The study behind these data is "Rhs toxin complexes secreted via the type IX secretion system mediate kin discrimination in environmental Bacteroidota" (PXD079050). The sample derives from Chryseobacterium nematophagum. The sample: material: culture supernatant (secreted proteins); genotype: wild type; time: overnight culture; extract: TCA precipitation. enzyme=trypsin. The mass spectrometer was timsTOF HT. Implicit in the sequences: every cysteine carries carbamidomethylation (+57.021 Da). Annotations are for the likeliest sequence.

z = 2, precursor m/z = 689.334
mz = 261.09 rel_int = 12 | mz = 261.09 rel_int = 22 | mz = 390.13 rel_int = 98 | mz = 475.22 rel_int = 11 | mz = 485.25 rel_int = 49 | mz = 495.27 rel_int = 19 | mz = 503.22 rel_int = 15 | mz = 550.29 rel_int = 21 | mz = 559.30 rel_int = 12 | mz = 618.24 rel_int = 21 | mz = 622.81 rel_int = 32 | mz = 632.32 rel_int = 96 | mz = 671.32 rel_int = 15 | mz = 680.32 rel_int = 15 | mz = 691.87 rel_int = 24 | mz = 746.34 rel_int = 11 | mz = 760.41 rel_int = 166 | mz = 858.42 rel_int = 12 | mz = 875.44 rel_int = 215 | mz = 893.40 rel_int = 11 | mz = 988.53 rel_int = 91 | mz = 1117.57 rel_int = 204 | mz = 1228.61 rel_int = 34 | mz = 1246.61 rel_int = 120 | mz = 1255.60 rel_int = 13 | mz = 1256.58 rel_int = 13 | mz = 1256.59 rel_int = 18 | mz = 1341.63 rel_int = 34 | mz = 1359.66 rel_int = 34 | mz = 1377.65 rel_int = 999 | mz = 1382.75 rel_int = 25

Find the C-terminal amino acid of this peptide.
Residue: arginine (R).

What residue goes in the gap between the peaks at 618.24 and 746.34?
Difference 128.10, in line with lysine (K) (residue mass 128.09).

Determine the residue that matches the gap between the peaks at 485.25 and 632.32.
Observed difference: 147.07. Matching residue: phenylalanine (F). Residue mass: 147.07.

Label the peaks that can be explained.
[(485.25, "y3"), (632.32, "y4"), (760.41, "y5"), (875.44, "y6"), (988.53, "y7"), (1117.57, "y8"), (1246.61, "y9"), (261.09, "b2"), (390.13, "b3"), (503.22, "b4"), (618.24, "b5"), (746.34, "b6"), (893.40, "b7"), (858.42, "y6-NH3"), (550.29, "y8-H2O^2"), (1228.61, "y9-H2O"), (680.32, "precursor-H2O^2"), (1377.65, "precursor")]

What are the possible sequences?
MEEIDKFYFR, confident, 99%